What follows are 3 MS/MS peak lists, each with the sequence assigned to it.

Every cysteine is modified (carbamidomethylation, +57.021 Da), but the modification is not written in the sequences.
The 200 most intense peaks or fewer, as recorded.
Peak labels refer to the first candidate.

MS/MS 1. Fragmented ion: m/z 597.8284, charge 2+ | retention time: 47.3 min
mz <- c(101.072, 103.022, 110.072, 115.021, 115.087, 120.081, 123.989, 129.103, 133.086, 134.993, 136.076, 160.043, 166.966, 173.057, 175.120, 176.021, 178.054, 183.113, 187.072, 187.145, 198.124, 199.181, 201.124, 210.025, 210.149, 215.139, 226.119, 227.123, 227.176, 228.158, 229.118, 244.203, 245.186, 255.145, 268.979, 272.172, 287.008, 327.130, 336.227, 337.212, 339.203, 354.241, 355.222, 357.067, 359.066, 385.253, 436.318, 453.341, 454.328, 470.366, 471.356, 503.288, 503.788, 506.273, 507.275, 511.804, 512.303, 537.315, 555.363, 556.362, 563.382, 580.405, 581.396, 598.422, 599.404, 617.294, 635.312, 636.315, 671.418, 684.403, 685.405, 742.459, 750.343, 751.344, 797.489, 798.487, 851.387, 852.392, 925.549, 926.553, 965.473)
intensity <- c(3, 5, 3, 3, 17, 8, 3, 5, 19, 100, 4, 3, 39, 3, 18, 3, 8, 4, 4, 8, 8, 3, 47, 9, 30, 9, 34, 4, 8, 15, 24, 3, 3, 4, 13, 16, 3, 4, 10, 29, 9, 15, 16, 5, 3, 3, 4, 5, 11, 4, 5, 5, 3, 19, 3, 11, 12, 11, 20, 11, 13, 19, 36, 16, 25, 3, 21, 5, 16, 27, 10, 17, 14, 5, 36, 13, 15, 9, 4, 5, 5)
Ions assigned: 797.49: y7; 684.40: y6; 555.36: y5; 175.12: y1; 272.17: y2; 798.49: y7 13C; 512.30: y9²⁺ 13C; 511.80: y9²⁺; 556.36: y5 13C; 685.41: y6 13C; 503.29: y9-NH3²⁺; 255.15: y2-NH3; 925.55: y8; 101.07: immonium Q; 385.25: y3; 503.79: y9-NH3²⁺ 13C; 173.06: b2
Ranking: {"GDPQLEGLIPR": "99%"}
Mods: none | Elemental formula: C52H87N15O17 | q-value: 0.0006 | Source protein: Kinesin-like protein KIFC1 (Kifc1, Q9QWT9) | Order not fixed by the main ion series: G1-D2, G7-L8

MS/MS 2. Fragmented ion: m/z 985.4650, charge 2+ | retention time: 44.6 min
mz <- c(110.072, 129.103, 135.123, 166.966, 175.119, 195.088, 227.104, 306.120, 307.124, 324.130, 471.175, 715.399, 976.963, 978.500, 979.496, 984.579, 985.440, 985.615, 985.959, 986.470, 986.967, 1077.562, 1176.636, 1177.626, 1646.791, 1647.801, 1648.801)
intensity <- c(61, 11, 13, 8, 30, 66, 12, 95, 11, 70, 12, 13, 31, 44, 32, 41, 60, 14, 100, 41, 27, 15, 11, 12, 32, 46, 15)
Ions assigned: 306.12: b3-H2O; 324.13: b3; 195.09: b2; 110.07: immonium H; 1647.80: y14 13C; 978.50: y8; 979.50: y8 13C; 1646.79: y14; 976.96: prec-NH3²⁺; 175.12: y1; 1077.56: y9; 1648.80: y14 13C2; 227.10: internal EP; 471.18: internal PEED; 1176.64: y10; 307.12: b3-H2O 13C
Ranking: {"HGEPEEDVVGLQTFQER": "90%"}
Mods: none | Elemental formula: C84H128N24O31 | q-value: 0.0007 | Source protein: Nuclear pore complex protein Nup155 (Nup155, Q99P88) | Order not fixed by the main ion series: H1-G2, P4-D7, G10-E16

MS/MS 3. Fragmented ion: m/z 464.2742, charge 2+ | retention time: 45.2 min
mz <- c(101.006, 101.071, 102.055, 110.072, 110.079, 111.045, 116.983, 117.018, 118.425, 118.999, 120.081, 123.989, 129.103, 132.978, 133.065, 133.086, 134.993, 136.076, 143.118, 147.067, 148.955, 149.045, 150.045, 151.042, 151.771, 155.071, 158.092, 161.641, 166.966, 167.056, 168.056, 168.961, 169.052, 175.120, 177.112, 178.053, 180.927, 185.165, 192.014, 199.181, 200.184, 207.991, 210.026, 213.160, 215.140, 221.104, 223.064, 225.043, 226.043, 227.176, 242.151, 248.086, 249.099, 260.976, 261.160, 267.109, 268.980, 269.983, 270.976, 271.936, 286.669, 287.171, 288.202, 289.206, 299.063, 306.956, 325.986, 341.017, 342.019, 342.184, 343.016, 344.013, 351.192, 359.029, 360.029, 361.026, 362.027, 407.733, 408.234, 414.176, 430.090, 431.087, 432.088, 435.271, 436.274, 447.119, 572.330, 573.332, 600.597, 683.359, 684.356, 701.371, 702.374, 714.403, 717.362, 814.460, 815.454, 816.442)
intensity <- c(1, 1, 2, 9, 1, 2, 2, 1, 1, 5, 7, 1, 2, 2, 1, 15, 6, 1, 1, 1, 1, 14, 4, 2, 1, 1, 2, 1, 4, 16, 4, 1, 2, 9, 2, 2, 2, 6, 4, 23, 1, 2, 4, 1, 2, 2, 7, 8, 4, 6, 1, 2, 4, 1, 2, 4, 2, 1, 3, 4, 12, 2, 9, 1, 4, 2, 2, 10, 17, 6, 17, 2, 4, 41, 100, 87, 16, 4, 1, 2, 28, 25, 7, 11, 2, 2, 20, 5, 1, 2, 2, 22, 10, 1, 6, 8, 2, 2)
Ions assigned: 199.18: a2; 701.37: y5; 572.33: y4; 286.67: y4²⁺; 435.27: y3; 702.37: y5 13C; 110.07: immonium H; 288.20: y2; 175.12: y1; 814.46: y6; 120.08: immonium F; 342.18: y5-H2O²⁺; 227.18: b2; 573.33: y4 13C; 407.73: y6²⁺; 351.19: y5²⁺; 287.17: y4²⁺ 13C; 414.18: internal EHF; 158.09: y1-NH3; 436.27: y3 13C; 683.36: y5-H2O; 102.06: immonium E; 684.36: y5-H2O 13C; 289.21: y2 13C; 200.18: a2 13C; 408.23: y6²⁺ 13C
Ranking: {"LLEHFLR": "99%"}
Mods: none | Elemental formula: C44H70N12O10 | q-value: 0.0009 | Source protein: Bromodomain-containing protein 9 (Brd9, Q3UQU0) | Order not fixed by the main ion series: none

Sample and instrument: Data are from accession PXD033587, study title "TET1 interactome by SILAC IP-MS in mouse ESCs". Material from Mus musculus was analysed. The sample: material: embryonic stem cells; silac mix: Tet1 FLAG IP (light) vs empty vector IP (heavy). The protease here was trypsin. Data were collected with HCD fragmentation on LTQ Orbitrap Velos.